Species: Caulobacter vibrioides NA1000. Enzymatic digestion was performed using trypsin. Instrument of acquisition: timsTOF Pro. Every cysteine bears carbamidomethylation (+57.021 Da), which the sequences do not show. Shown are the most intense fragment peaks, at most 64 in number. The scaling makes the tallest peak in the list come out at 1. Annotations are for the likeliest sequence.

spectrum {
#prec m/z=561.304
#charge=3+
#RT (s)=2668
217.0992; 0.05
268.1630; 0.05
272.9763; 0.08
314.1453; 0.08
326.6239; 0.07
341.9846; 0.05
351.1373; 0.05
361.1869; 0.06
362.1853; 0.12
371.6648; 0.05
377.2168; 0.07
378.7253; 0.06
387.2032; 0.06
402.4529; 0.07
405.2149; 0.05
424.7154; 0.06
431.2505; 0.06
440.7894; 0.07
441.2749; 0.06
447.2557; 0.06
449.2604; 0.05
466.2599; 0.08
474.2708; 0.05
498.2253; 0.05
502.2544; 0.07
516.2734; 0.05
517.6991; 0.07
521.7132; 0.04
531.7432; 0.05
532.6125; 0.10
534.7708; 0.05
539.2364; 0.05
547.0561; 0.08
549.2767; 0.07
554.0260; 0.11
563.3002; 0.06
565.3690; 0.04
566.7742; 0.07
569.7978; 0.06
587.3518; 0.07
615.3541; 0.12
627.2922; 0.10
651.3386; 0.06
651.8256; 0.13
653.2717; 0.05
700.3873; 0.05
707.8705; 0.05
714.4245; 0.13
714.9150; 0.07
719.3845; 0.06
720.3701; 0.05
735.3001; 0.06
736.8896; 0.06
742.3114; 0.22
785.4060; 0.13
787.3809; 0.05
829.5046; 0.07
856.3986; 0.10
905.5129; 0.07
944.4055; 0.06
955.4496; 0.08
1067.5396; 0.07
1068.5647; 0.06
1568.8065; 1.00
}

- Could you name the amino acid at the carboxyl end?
  That is arginine (R).

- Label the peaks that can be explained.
  y3 +GER 361.1869 | y5 +EH 627.2922 | y5^2 314.1453 | y6 +D 742.3114 | y6^2 371.6648 | y9 +IVL 1067.5396 | y10^2 +A 569.7978 | y11^2 +Y 651.3386 | y12^2 +L 707.8705 | y14 +PG 1568.8065 | b3 +LPG 268.1630 | b6 +LYA 615.3541 | a6 587.3518 | internal GLYA 405.2149 | internal IVLD 441.2749

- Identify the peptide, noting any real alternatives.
  LPGLYAIVLDEHGER (firm, 99%)

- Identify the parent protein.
  2-dehydro-3-deoxygluconokinase (CCNA_01110, A0A0H3C5K3), residues 85 to 99.

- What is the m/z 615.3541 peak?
  The signal at m/z 615.3541 corresponds to b6, namely the first 6 residues (LPGLYA), charge 1+.

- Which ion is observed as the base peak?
  The peak at m/z 1568.8065 is assigned to y14, which represents the last 14 residues (PGLYAIVLDEHGER), charge 1+.